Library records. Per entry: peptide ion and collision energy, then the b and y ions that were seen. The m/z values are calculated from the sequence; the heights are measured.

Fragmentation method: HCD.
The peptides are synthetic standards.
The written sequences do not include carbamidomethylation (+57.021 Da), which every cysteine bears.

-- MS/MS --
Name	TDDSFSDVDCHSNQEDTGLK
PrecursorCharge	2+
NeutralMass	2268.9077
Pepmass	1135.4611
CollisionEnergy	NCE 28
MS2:
mass_to_charge 969.910 | int 999 | ion y17++; mass_to_charge 418.266 | int 963 | ion y4+; mass_to_charge 1027.424 | int 801 | ion y18++; mass_to_charge 991.469 | int 599 | ion y9+; mass_to_charge 1288.559 | int 571 | ion y11+; mass_to_charge 1403.586 | int 508 | ion y12+; mass_to_charge 1128.528 | int 450 | ion y10+; mass_to_charge 852.860 | int 438 | ion y15++; mass_to_charge 768.268 | int 388 | ion b7+; mass_to_charge 926.394 | int 388 | ion y16++
mass_to_charge 533.293 | int 318 | ion y5+; mass_to_charge 317.218 | int 277 | ion y3+; mass_to_charge 982.364 | int 275 | ion b9+; mass_to_charge 662.336 | int 219 | ion y6+; mass_to_charge 867.337 | int 214 | ion b8+; mass_to_charge 1062.408 | int 208 | ion b19++; mass_to_charge 1502.654 | int 198 | ion y13+; mass_to_charge 904.437 | int 190 | ion y8+; mass_to_charge 1279.453 | int 175 | ion b11+; mass_to_charge 419.141 | int 104 | ion b4+
mass_to_charge 1704.713 | int 82 | ion y15+; mass_to_charge 566.209 | int 76 | ion b5+; mass_to_charge 1366.485 | int 73 | ion b12+; mass_to_charge 790.394 | int 72 | ion y7+; mass_to_charge 751.831 | int 71 | ion y13++; mass_to_charge 1005.866 | int 70 | ion b18++; mass_to_charge 260.197 | int 64 | ion y2+; mass_to_charge 332.109 | int 64 | ion b3+; mass_to_charge 147.113 | int 61 | ion y1+; mass_to_charge 1617.681 | int 56 | ion y14+

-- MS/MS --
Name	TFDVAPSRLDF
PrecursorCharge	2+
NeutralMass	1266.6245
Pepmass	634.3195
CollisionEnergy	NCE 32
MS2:
mass_to_charge 734.383 | int 999 | ion y6+; mass_to_charge 805.420 | int 725 | ion y7+; mass_to_charge 1019.516 | int 707 | ion y9+; mass_to_charge 364.150 | int 674 | ion b3+; mass_to_charge 904.489 | int 331 | ion y8+; mass_to_charge 249.123 | int 269 | ion b2+; mass_to_charge 166.086 | int 75 | ion y1+; mass_to_charge 463.219 | int 57 | ion b4+; mass_to_charge 367.695 | int 33 | ion y6++; mass_to_charge 637.330 | int 31 | ion y5+
mass_to_charge 550.298 | int 24 | ion y4+; mass_to_charge 534.256 | int 19 | ion b5+; mass_to_charge 1166.584 | int 17 | ion y10+; mass_to_charge 874.442 | int 12 | ion b8+; mass_to_charge 403.214 | int 12 | ion y7++; mass_to_charge 1102.553 | int 12 | ion b10+; mass_to_charge 281.113 | int 11 | ion y2+

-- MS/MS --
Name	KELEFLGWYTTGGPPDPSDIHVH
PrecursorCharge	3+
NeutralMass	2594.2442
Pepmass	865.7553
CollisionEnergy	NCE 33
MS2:
mass_to_charge 557.270 | int 999 | ion y10++; mass_to_charge 804.400 | int 769 | ion y7+; mass_to_charge 156.077 | int 742 | ion y1+; mass_to_charge 1016.480 | int 343 | ion y9+; mass_to_charge 392.204 | int 283 | ion y3+; mass_to_charge 255.145 | int 256 | ion y2+; mass_to_charge 1003.525 | int 225 | ion b8+; mass_to_charge 505.288 | int 221 | ion y4+; mass_to_charge 1113.532 | int 193 | ion y10+; mass_to_charge 817.445 | int 175 | ion b7+
mass_to_charge 402.704 | int 166 | ion y7++; mass_to_charge 760.424 | int 166 | ion b6+; mass_to_charge 508.743 | int 123 | ion y9++; mass_to_charge 647.340 | int 98 | ion b5+; mass_to_charge 1227.575 | int 86 | ion y12+; mass_to_charge 919.427 | int 83 | ion y8+; mass_to_charge 1166.588 | int 82 | ion b9+; mass_to_charge 500.271 | int 81 | ion b4+; mass_to_charge 371.229 | int 79 | ion b3+; mass_to_charge 1170.554 | int 64 | ion y11+
mass_to_charge 707.347 | int 61 | ion y6+; mass_to_charge 258.145 | int 59 | ion b2+; mass_to_charge 620.315 | int 43 | ion y5+; mass_to_charge 634.322 | int 39 | ion b10++; mass_to_charge 585.781 | int 33 | ion y11++; mass_to_charge 1328.623 | int 33 | ion y13+; mass_to_charge 1482.726 | int 29 | ion b13+; mass_to_charge 502.266 | int 29 | ion b8++; mass_to_charge 1267.636 | int 26 | ion b10+; mass_to_charge 664.815 | int 22 | ion y13++
mass_to_charge 1429.671 | int 18 | ion y14+; mass_to_charge 796.871 | int 12 | ion y15++; mass_to_charge 460.217 | int 12 | ion y8++; mass_to_charge 583.798 | int 12 | ion b9++

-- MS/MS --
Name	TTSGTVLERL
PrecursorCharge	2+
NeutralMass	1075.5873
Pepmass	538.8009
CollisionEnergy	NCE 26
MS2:
mass_to_charge 874.499 | int 999 | ion y8+; mass_to_charge 203.103 | int 361 | ion b2+; mass_to_charge 530.330 | int 259 | ion y4+; mass_to_charge 787.467 | int 249 | ion y7+; mass_to_charge 629.398 | int 200 | ion y5+; mass_to_charge 730.446 | int 106 | ion y6+; mass_to_charge 417.246 | int 88 | ion y3+; mass_to_charge 288.203 | int 39 | ion y2+; mass_to_charge 488.277 | int 39 | ion y9++; mass_to_charge 975.547 | int 31 | ion y9+
mass_to_charge 473.254 | int 26 | ion b9++; mass_to_charge 347.156 | int 19 | ion b4+; mass_to_charge 437.753 | int 19 | ion y8++; mass_to_charge 448.204 | int 16 | ion b5+; mass_to_charge 547.272 | int 12 | ion b6+; mass_to_charge 132.102 | int 10 | ion y1+; mass_to_charge 290.135 | int 8 | ion b3+; mass_to_charge 365.727 | int 7 | ion y6++; mass_to_charge 660.356 | int 6 | ion b7+; mass_to_charge 945.500 | int 4 | ion b9+
mass_to_charge 394.237 | int 3 | ion y7++

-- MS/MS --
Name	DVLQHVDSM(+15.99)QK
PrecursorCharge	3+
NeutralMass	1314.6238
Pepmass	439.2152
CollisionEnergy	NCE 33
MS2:
mass_to_charge 430.700 | int 999 | ion y7++; mass_to_charge 624.266 | int 478 | ion y5+; mass_to_charge 860.393 | int 452 | ion y7+; mass_to_charge 723.334 | int 436 | ion y6+; mass_to_charge 215.103 | int 392 | ion b2+; mass_to_charge 551.271 | int 316 | ion y9++; mass_to_charge 509.239 | int 264 | ion y4+; mass_to_charge 147.113 | int 197 | ion y1+; mass_to_charge 422.207 | int 87 | ion y3+; mass_to_charge 275.171 | int 85 | ion y2+
mass_to_charge 593.304 | int 70 | ion b5+; mass_to_charge 494.729 | int 62 | ion y8++; mass_to_charge 600.806 | int 13 | ion y10++; mass_to_charge 328.187 | int 12 | ion b3+

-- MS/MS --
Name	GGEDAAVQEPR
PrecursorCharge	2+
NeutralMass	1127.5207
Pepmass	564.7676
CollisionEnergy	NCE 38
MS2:
mass_to_charge 272.172 | int 999 | ion y2+; mass_to_charge 699.378 | int 718 | ion y6+; mass_to_charge 628.341 | int 623 | ion y5+; mass_to_charge 529.273 | int 500 | ion y4+; mass_to_charge 770.416 | int 361 | ion y7+; mass_to_charge 885.442 | int 280 | ion y8+; mass_to_charge 244.093 | int 215 | ion b3+; mass_to_charge 115.050 | int 212 | ion b2+; mass_to_charge 359.120 | int 145 | ion b4+; mass_to_charge 401.214 | int 126 | ion y3+
mass_to_charge 175.119 | int 110 | ion y1+; mass_to_charge 430.157 | int 58 | ion b5+; mass_to_charge 501.194 | int 44 | ion b6+; mass_to_charge 1014.485 | int 11 | ion y9+; mass_to_charge 314.674 | int 9 | ion y5++; mass_to_charge 600.262 | int 7 | ion b7+; mass_to_charge 350.193 | int 3 | ion y6++

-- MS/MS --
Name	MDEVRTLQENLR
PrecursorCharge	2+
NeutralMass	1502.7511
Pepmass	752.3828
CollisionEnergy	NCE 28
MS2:
mass_to_charge 629.349 | int 999 | ion y10++; mass_to_charge 564.828 | int 502 | ion y9++; mass_to_charge 175.119 | int 132 | ion y1+; mass_to_charge 873.479 | int 117 | ion y7+; mass_to_charge 402.246 | int 99 | ion y3+; mass_to_charge 1102.520 | int 86 | ion b9+; mass_to_charge 376.117 | int 82 | ion b3+; mass_to_charge 772.431 | int 63 | ion y6+; mass_to_charge 659.347 | int 55 | ion y5+; mass_to_charge 1329.647 | int 52 | ion b11+
mass_to_charge 1216.563 | int 48 | ion b10+; mass_to_charge 631.287 | int 47 | ion b5+; mass_to_charge 247.075 | int 39 | ion b2+; mass_to_charge 845.419 | int 30 | ion b7+; mass_to_charge 973.477 | int 29 | ion b8+; mass_to_charge 475.186 | int 26 | ion b4+; mass_to_charge 531.289 | int 25 | ion y4+; mass_to_charge 288.203 | int 19 | ion y2+; mass_to_charge 732.334 | int 18 | ion b6+; mass_to_charge 686.863 | int 11 | ion y11++
mass_to_charge 608.785 | int 11 | ion b10++; mass_to_charge 515.294 | int 9 | ion y8++; mass_to_charge 665.327 | int 9 | ion b11++; mass_to_charge 551.763 | int 6 | ion b9++

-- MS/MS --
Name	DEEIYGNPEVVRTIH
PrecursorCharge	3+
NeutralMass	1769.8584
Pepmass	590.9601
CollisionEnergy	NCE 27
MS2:
mass_to_charge 642.838 | int 999 | ion y11++; mass_to_charge 374.119 | int 619 | ion b3+; mass_to_charge 245.077 | int 494 | ion b2+; mass_to_charge 561.307 | int 424 | ion y10++; mass_to_charge 475.775 | int 355 | ion y8++; mass_to_charge 699.380 | int 330 | ion y12++; mass_to_charge 156.077 | int 222 | ion y1+; mass_to_charge 763.902 | int 216 | ion y13++; mass_to_charge 950.542 | int 145 | ion y8+; mass_to_charge 487.203 | int 121 | ion b4+
mass_to_charge 532.796 | int 84 | ion y9++; mass_to_charge 625.378 | int 55 | ion y5+; mass_to_charge 724.446 | int 46 | ion y6+; mass_to_charge 526.310 | int 41 | ion y4+; mass_to_charge 853.489 | int 18 | ion y7+; mass_to_charge 1121.606 | int 17 | ion y10+; mass_to_charge 650.267 | int 15 | ion b5+; mass_to_charge 269.161 | int 11 | ion y2+; mass_to_charge 1064.585 | int 10 | ion y9+; mass_to_charge 362.727 | int 9 | ion y6++
mass_to_charge 370.208 | int 6 | ion y3+

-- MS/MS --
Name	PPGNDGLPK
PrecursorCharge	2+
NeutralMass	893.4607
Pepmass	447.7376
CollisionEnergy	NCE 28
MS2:
mass_to_charge 399.211 | int 999 | ion y8++; mass_to_charge 797.415 | int 683 | ion y8+; mass_to_charge 244.166 | int 674 | ion y2+; mass_to_charge 651.310 | int 620 | ion b7+; mass_to_charge 481.204 | int 156 | ion b5+; mass_to_charge 700.362 | int 153 | ion y7+; mass_to_charge 147.113 | int 129 | ion y1+; mass_to_charge 414.271 | int 122 | ion y4+; mass_to_charge 538.226 | int 87 | ion b6+; mass_to_charge 366.177 | int 41 | ion b4+
mass_to_charge 195.113 | int 20 | ion b2+